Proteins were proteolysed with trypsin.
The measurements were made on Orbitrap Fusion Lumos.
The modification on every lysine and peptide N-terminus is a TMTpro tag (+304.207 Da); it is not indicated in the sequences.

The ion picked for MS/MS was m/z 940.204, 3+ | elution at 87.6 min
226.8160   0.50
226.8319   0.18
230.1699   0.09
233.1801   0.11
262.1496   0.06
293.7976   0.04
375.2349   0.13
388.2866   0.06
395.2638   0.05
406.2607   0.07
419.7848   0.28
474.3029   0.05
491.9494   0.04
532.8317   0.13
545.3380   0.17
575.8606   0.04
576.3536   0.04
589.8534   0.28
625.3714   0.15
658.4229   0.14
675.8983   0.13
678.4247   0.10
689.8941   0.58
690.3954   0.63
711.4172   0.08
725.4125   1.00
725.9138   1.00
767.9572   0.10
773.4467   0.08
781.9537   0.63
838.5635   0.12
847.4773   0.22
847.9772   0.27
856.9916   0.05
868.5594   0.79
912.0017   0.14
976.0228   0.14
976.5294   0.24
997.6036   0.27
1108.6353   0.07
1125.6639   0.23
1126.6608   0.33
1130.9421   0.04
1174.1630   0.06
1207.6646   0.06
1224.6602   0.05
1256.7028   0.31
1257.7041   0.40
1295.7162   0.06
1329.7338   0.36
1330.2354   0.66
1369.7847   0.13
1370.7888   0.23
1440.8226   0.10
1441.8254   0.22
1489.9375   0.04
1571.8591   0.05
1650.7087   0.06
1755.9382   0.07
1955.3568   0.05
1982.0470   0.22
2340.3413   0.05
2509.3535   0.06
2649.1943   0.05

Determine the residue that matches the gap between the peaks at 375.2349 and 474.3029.
Measured gap 99.0680 versus residue mass 99.0684: a match to valine (V).

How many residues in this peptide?
20 residues in total.

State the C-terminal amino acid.
The residue is arginine (R).

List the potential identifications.
* TKPENAEALMQEPLIAVLSR	secure

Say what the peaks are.
y2 +SR (262.1496) | y3 +L (375.2349) | y4 +V (474.3029) | y5 +A (545.3380) | y6 +I (658.4229) | y8 +PL (868.5594) | y9 +E (997.6036) | y10 +Q (1125.6639) | y11 +M (1256.7028) | y12 +L (1369.7847) | y13 +A (1440.8226) | b1 +T (406.2607) | b2 +K (838.5635) | b2²⁺ (419.7848) | b4²⁺ +PE (532.8317) | b5²⁺ +N (589.8534) | b6²⁺ +A (625.3714) | b7²⁺ +E (689.8941) | b8²⁺ +A (725.4125) | b9²⁺ +L (781.9537) | b10²⁺ +M (847.4773) | b12²⁺ +QE (976.0228) | y10-NH3 (1108.6353) | b9-NH3²⁺ (773.4467) | int. PLIA (395.2638) | b7²⁺ isotope (690.3954) | b8²⁺ isotope (725.9138) | b10²⁺ isotope (847.9772) | b12²⁺ isotope (976.5294) | y10 isotope (1126.6608) | y11 isotope (1257.7041)

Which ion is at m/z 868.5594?
m/z 868.5594: y8, the last 8 residues (PLIAVLSR), charge 1+.

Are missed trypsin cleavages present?
There are none.

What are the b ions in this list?
b1, b2, b4, b5, b6, b7, b8, b9, b10 and b12.

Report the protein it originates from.
Shikimate synthase (aroK, Q6MHP6), residues 235 to 254.